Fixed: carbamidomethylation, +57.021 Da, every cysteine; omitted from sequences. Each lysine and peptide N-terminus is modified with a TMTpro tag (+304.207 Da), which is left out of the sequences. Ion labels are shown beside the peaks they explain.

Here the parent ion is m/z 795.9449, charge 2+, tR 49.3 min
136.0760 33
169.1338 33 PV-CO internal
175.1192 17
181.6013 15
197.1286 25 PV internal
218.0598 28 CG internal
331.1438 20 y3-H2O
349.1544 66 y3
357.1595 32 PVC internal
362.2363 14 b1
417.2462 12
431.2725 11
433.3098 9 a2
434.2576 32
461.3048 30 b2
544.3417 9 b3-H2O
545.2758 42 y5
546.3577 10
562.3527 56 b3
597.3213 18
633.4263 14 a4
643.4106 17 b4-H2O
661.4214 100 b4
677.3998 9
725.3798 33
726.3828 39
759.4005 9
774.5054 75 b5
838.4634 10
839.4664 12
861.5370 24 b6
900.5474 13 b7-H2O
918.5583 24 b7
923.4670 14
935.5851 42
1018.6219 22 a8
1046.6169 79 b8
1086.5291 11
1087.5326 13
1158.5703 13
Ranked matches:
- GVTVLSGQPVCGL [0.99]
Calculated monoisotopic mass: 1589.8772 Da; Matched intensity: 68%; Protein: Protoporphyrinogen oxidase (Ppox, P51175); Location: 248-260

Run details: The material is from Mus musculus. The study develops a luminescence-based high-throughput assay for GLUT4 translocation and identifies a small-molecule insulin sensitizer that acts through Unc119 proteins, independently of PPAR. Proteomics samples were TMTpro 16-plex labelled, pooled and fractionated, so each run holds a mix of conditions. Experimental condition: multiplex: pooled TMTpro-16plex channels of mixed experimental conditions. Enzyme: trypsin. Run on Orbitrap Eclipse, fragmented with HCD.